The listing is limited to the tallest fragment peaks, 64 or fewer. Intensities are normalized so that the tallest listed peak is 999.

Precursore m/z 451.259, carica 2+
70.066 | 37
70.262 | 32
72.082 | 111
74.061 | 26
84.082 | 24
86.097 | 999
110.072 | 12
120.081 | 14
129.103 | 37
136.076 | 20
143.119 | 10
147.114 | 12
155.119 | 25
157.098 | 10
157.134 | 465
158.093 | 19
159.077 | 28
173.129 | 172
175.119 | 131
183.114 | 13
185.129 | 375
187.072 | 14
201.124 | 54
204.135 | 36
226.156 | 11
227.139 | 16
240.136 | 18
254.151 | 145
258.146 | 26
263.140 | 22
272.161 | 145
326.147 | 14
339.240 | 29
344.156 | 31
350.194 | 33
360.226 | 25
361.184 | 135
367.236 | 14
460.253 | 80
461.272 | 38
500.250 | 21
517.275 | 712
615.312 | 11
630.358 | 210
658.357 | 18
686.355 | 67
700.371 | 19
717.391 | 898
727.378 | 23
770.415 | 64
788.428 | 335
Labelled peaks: [(72.08, "imm V"), (86.10, "imm L/I"), (129.10, "internal-GV-CO"), (157.10, "internal-GV"), (157.13, "a(2)"), (158.09, "y(1)-NH3"), (159.08, "internal-AS"), (173.13, "internal-SL-CO"), (175.12, "y(1)"), (183.11, "internal-SL-H2O"), (185.13, "b(2)"), (187.07, "internal-GE"), (201.12, "internal-SL"), (240.14, "internal-SLG-H2O"), (254.15, "b(3)-H2O"), (258.15, "internal-SLG"), (272.16, "b(3)"), (344.16, "y(3)-NH3"), (350.19, "y(7)-H2O++"), (361.18, "y(3)"), (367.24, "b(4)-H2O"), (460.25, "y(4)"), (500.25, "y(5)-NH3"), (517.28, "y(5)"), (630.36, "y(6)"), (700.37, "y(7)-NH3"), (717.39, "y(7)"), (770.42, "y(8)-H2O"), (788.43, "y(8)")]
First choice: LASLGVGER (confidence 99%)
PTMs: none; Explained intensity: 91%; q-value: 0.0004; Precursor neutral mass: 900.503 Da

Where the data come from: Organism(s): Enterobacter cloacae. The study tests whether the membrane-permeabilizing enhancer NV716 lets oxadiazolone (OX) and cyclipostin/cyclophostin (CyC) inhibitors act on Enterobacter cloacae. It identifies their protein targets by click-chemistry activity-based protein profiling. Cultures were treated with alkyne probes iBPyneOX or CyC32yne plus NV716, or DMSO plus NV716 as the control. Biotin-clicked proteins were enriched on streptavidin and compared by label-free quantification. Sample conditions: strain: ATCC 23355; material: cell lysate; extract: streptavidin enrichment of click-labelled proteins. Cleaved with trypsin. MS used: Q Exactive Plus. Multiply charged fragments may be listed at their singly charged m/z, since the data were charge-deconvoluted.